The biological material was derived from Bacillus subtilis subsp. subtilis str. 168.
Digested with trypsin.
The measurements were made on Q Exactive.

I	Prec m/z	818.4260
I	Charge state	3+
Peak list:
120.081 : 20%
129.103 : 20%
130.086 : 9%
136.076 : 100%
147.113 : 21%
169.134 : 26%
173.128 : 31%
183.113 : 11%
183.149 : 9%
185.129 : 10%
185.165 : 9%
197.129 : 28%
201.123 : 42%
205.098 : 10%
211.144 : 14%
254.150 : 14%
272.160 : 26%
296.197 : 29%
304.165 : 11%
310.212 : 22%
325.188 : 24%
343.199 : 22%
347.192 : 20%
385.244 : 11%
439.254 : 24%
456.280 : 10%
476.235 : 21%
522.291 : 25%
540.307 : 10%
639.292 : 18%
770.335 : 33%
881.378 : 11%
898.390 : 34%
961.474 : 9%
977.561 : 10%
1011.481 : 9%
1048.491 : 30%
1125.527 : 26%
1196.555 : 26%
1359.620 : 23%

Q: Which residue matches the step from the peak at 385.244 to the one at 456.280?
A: Delta = 71.036; match: alanine (A) (residue mass 71.037).

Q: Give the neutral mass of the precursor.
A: Using (m/z − 1.00728) × 3, the mass is 2452.256 Da.

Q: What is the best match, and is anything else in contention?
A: LSLAAPVLETVYANLQMYEAEK (firm)

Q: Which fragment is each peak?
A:
| m/z | ion |
|---|---|
| 129.103 | y1-H2O |
| 130.086 | y1-NH3 |
| 136.076 | imm. Y |
| 147.113 | y1 |
| 169.134 | int PV-CO |
| 173.128 | a2 |
| 183.113 | b2-H2O |
| 185.129 | int LA |
| 197.129 | int PV |
| 201.123 | b2 |
| 254.150 | int SLA-H2O |
| 272.160 | int SLA |
| 296.197 | b3-H2O |
| 310.212 | int PVL |
| 343.199 | int SLAA |
| 347.192 | y3 |
| 385.244 | b4 |
| 439.254 | int PVLE |
| 456.280 | b5 |
| 476.235 | y4 |
| 639.292 | y5 |
| 770.335 | y6 |
| 881.378 | y7-NH3 |
| 898.390 | y7 |
| 977.561 | b10-H2O |
| 1011.481 | y8 |
| 1125.527 | y9 |
| 1196.555 | y10 |
| 1359.620 | y11 |

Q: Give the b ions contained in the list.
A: b2, b4 and b5.

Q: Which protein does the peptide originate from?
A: Uncharacterized oxidoreductase YkpB (ykpB, O31717), residues 282 to 303.

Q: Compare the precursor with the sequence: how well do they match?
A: Expected m/z 818.4259; deviation +0.1 ppm.

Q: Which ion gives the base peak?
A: The annotation at m/z 136.076 is imm. Y, which stands for the immonium ion of tyrosine.